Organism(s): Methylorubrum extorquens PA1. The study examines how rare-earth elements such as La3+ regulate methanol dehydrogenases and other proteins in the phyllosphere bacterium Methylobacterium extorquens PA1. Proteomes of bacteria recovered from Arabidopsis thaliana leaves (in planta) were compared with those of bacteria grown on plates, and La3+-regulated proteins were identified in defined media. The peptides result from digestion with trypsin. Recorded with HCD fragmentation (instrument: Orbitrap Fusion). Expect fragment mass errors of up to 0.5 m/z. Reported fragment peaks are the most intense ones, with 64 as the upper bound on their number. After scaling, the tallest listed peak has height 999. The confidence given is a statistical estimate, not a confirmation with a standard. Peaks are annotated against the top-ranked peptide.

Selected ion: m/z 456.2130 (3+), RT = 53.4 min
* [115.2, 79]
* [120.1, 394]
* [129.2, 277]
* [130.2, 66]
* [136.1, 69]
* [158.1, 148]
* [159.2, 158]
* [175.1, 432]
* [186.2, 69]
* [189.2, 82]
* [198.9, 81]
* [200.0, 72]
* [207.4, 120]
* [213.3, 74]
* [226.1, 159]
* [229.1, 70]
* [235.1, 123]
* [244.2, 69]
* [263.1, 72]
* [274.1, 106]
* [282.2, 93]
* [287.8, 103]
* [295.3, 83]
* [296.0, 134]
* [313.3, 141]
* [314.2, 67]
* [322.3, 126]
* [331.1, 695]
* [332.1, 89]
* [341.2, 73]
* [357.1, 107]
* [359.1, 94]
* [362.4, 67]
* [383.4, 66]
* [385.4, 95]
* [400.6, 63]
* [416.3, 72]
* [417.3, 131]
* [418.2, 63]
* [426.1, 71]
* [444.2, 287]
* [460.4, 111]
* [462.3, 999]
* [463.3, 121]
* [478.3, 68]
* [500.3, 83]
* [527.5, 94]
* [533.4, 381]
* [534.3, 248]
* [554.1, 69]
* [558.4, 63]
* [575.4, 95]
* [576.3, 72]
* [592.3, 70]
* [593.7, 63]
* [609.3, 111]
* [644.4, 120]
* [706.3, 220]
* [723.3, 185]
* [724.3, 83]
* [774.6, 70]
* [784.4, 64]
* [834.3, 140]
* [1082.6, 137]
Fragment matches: 175.1 -> y1, 274.1 -> y2, 462.3 -> y4, 533.4 -> y5, 229.1 -> b2, 357.1 -> b3, 706.3 -> b6, 834.3 -> b7, 158.1 -> y1-NH3, 313.3 -> y3-H2O, 609.3 -> y11-H2O++, 426.1 -> b4-H2O, 416.3 -> a4, 331.1 -> y3 or y6++, 120.1 -> imm. F, 463.3 -> y4 M+1
Top hit: MPQSFDQAMGVR 0.99
Modifications: none
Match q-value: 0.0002
Measured neutral mass: 1365.617 Da
Residues the ladder does not order: M1-P2, S4-D6, M9-G10